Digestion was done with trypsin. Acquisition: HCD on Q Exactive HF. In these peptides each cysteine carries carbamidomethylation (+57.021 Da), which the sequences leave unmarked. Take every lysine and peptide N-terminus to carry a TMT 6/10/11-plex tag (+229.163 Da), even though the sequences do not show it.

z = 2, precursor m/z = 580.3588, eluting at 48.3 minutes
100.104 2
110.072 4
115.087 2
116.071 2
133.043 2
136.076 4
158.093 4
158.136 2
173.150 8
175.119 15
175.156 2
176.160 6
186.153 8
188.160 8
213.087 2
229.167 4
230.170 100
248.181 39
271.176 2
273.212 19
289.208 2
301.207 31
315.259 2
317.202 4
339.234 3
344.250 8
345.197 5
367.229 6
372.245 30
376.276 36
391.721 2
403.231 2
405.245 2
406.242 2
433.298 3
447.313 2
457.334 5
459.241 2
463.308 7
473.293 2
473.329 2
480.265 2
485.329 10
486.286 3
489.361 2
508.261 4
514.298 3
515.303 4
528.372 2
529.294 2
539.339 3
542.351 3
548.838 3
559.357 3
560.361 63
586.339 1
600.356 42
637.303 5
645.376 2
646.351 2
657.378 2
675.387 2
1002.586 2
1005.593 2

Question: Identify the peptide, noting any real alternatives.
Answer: AAIDPSK
Posterior probability: 99%

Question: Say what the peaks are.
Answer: 376.276 is y1; 463.308 is y2; 560.361 is y3; 675.387 is y4; 301.207 is b1; 372.245 is b2; 485.329 is b3; 600.356 is b4; 542.351 is y3-H2O; 657.378 is y4-H2O; 273.212 is a1; 344.250 is a2; 457.334 is a3; 213.087 is int(DP); 230.170 is whole tag

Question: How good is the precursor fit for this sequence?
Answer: With a calculated m/z of 580.3580, the error comes to +1.4 ppm.